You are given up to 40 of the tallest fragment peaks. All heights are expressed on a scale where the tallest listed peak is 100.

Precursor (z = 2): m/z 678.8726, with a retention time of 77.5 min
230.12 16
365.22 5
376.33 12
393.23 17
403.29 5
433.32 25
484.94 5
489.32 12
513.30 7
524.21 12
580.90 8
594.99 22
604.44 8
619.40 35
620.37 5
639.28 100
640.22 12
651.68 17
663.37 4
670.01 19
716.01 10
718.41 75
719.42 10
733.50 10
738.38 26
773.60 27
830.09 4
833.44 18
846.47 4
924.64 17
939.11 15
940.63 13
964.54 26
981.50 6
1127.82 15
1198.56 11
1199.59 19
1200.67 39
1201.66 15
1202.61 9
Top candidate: [TMT6plex]-YMDVWGK[TMT6plex] (0.99)
Molecular formula: C58[13C]8H99N11[15N]2O15S
Calculated monoisotopic mass: 1355.7313 Da
Error: -0.5 ppm
Share of listed intensity explained: 56%
Bonds covered: 6 of 6
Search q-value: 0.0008
Protein match: Immunoglobulin mu heavy chain (P0DOX6)
Position in protein: 112-118
Precursor neutral mass: 1355.731 Da
Termini: one end was not made by the enzyme
Order not shown by the fragments: none
Marked peaks: 376.33 [y1 +K[TMT6plex]] | 433.32 [y2 +G] | 619.40 [y3 +W] | 718.41 [y4 +V] | 833.44 [y5 +D] | 964.54 [y6 +M] | 393.23 [b1 +[TMT6plex]-Y] | 524.21 [b2 +M] | 639.28 [b3 +D] | 738.38 [b4 +V] | 981.50 [b6 +WG] | 365.22 [a1] | 670.01 [prec-H2O^2+] | 620.37 [y3 M+1] | 640.22 [b3 M+1] | 719.42 [y4 M+1]

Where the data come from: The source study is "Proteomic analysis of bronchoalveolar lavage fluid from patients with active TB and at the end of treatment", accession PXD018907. The sample comes from Homo sapiens. Exploratory study of the host proteome in bronchoalveolar lavage fluid supernatant from tuberculosis patients, comparing active pretreatment TB cases with clinically cured patients at the end of standard 6-month therapy (one of whom later relapsed). All ten patient samples were multiplexed in a single TMT 10-plex set and fractionated into 10 fractions before LC-MS. Conditions of this sample: material: bronchoalveolar lavage fluid supernatant; mixed groups: active TB pretreatment and end of treatment in one TMT set; extract: albumin and IgG depleted, C18 StageTip fractionated peptides; fraction: fraction 8. Enzyme: trypsin. Fragment spectra were generated by CID and measured on Orbitrap Fusion Lumos. MS2 resolution: low (0.5 m/z tolerance).